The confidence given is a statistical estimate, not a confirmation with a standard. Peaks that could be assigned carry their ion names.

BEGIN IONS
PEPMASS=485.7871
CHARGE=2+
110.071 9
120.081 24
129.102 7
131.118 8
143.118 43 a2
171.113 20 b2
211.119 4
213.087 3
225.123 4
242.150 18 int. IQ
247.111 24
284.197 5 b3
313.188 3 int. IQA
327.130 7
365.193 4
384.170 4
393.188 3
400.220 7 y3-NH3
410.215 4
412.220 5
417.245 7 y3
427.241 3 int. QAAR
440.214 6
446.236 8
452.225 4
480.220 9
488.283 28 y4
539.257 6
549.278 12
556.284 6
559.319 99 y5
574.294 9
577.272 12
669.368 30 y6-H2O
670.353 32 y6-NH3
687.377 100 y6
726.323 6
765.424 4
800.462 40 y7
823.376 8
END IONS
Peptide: GIIQAAREL
Confidence: 0.99
Also possible: n/a
Chemical formula: C42H75N13O13
Mass error: -1.1 ppm
Matched intensity: 68%
Protein: Succinate--CoA ligase [ADP-forming] subunit beta, mitochondrial (suca-1, P53588)
Position in protein: 362-370
Specificity: one end was not made by the enzyme
Stretches of unproven order: G1-I2, R7-L9

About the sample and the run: Source organism: Caenorhabditis elegans. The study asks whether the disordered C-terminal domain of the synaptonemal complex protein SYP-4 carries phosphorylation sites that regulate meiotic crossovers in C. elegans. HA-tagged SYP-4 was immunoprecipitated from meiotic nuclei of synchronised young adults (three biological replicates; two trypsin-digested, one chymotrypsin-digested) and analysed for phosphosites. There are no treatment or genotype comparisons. Conditions of this sample: strain: syp-4::ha(ie29); gfp::cosa-1(meIs8); genotype: HA-tagged SYP-4, GFP-tagged COSA-1; material: meiotic nuclei from germline; time: young adult (48 hours after L1); medium: peptone-enriched nematode growth medium with E. coli OP50; treatment: bait: anti-HA antibody (SYP-4::HA); extract: anti-HA immunoprecipitation, in-gel digestion. Cleaved with chymotrypsin.